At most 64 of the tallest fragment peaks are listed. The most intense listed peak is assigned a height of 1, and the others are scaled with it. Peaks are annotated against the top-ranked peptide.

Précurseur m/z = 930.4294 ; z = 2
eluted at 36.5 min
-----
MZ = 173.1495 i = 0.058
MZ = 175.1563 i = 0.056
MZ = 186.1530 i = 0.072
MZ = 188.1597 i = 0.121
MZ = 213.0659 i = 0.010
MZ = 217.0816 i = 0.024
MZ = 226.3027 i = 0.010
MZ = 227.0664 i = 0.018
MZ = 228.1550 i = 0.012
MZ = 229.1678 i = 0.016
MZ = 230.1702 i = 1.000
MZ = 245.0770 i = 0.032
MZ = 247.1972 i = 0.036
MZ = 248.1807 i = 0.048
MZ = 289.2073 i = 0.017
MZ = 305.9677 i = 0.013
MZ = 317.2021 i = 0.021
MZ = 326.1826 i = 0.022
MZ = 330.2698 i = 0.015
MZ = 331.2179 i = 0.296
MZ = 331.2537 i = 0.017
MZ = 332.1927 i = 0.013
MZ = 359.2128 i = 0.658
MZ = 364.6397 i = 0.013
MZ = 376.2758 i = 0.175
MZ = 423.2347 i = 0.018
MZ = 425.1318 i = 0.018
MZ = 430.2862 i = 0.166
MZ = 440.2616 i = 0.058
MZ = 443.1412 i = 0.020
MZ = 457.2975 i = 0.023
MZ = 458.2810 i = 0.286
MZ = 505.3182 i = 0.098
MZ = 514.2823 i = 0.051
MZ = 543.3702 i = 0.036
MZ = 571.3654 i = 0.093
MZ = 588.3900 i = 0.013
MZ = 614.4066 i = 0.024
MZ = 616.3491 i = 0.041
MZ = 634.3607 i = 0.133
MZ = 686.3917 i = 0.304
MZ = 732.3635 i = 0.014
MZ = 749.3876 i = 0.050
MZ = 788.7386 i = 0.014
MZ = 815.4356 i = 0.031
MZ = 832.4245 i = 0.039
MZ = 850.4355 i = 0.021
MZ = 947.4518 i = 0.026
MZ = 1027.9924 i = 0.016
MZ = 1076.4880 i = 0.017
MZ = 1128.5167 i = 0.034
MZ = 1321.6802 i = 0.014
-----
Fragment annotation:
- int. DE-CO, 217.0816
- int. DE-H2O, 227.0664
- whole tag, 230.1702
- int. DE, 245.0770
- a1, 331.2179
- b1, 359.2128
- y1, 376.2758
- a2, 430.2862
- b2, 458.2810
- y2, 505.3182
- a3, 543.3702
- b3, 571.3654
- y3-H2O, 616.3491
- y3, 634.3607
- b4, 686.3917
- y4-NH3, 732.3635
- y4, 749.3876
- b5, 815.4356
- y5-H3PO4, 832.4245
- y6-H3PO4, 947.4518
- y7-H3PO4, 1076.4880
- b8-H3PO4, 1128.5167
Match: (tmt)-EVLDEDT(ph)DEEK(tmt)
Confidence: almost certain
Formula: C69[13C]8H125N14[15N]2O34P | Precursor mass error: -2.6 ppm | Bond coverage: 9 of 10 | Neutral mass: 1858.844 Da | Order not fixed by the main ion series: D6-T7

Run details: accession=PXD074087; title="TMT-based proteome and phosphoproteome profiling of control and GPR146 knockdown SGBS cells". The sample originates from Homo sapiens. Sample conditions: strain: SGBS; material: preadipocyte cells; extract: TiO2-enriched phosphopeptides; multiplexed conditions: control and GPR146 knockdown, 3 replicates each. Proteins were proteolysed with trypsin. Fragmentation: HCD; instrument: Orbitrap Fusion Lumos.